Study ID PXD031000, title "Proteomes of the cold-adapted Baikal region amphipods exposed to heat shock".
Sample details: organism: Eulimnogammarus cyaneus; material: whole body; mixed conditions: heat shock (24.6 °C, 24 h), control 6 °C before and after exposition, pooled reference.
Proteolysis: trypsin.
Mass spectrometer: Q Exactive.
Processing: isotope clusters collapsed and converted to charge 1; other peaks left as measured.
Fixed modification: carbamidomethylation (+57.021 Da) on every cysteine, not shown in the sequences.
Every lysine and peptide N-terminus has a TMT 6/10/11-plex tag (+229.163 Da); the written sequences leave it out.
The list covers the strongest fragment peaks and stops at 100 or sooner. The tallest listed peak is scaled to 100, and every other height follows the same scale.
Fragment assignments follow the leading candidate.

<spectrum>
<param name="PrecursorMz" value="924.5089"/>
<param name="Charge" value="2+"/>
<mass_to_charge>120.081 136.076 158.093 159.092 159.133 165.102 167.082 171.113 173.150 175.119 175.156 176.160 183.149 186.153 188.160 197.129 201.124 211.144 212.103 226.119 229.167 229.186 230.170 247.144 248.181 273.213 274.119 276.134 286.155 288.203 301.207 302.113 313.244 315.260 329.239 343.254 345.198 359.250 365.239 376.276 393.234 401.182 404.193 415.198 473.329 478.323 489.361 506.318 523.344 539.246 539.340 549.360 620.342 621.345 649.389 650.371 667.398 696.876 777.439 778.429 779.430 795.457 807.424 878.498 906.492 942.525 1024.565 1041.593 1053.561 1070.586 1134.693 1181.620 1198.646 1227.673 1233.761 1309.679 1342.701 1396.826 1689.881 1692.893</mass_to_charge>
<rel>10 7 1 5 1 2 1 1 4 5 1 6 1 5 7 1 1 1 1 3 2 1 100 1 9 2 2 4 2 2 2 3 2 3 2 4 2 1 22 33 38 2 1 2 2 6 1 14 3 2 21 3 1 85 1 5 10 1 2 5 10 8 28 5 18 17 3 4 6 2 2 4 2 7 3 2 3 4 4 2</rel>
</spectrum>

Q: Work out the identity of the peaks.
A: y1 at 376.28 | y2 at 539.34 | y3 at 667.40 | y4 at 795.46 | y5 at 942.53 | y7++ at 621.35 | b1 at 393.23 | b5 at 906.49 | b6 at 1053.56 | b7 at 1181.62 | b8 at 1309.68 | y1-NH3 at 359.25 | y3-H2O at 649.39 | y3-NH3 at 650.37 | y4-NH3 at 778.43 | a1 at 365.24 | a5 at 878.50 | int DW-CO at 274.12 | int FQ at 276.13 | int DW at 302.11 | int VDW at 401.18 | int FQQ at 404.19 | int DWI at 415.20 | imm(F) at 120.08 | imm(Y) at 136.08 | imm(W) at 159.09 | cleaved tag at 230.17

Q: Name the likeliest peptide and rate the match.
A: YVDWIFQQYK
Certainty: firm, 99%